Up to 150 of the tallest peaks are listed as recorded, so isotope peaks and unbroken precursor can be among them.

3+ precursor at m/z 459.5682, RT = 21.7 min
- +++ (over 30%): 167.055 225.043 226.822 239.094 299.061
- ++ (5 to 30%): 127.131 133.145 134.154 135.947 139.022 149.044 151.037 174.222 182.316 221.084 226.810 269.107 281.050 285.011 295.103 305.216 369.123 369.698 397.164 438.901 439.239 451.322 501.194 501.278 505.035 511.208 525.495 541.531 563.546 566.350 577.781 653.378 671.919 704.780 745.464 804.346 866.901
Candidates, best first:
#1 MHQNVNSDK[TMTpro]	fairly confident, 90%
Modified residues: a TMTpro tag on K9
Calculated mass: 1375.6839 Da
Error: -0.8 ppm
Matched intensity: 17%
Bond coverage: 6 of 8
From protein: Pyruvate, phosphate dikinase (ppdK, Q6MNT6)
Protein positions: 1-9
Organism: Bdellovibrio bacteriovorus
Assigned peaks: 451.322 y1, 566.350 y2, 653.378 y3, 269.107 b2, 397.164 b3, 511.208 b4, 305.216 whole tag, 127.131 reporter, 133.145 reporter, 134.154 reporter

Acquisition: The protease here was trypsin. These spectra were measured on Orbitrap Fusion Lumos.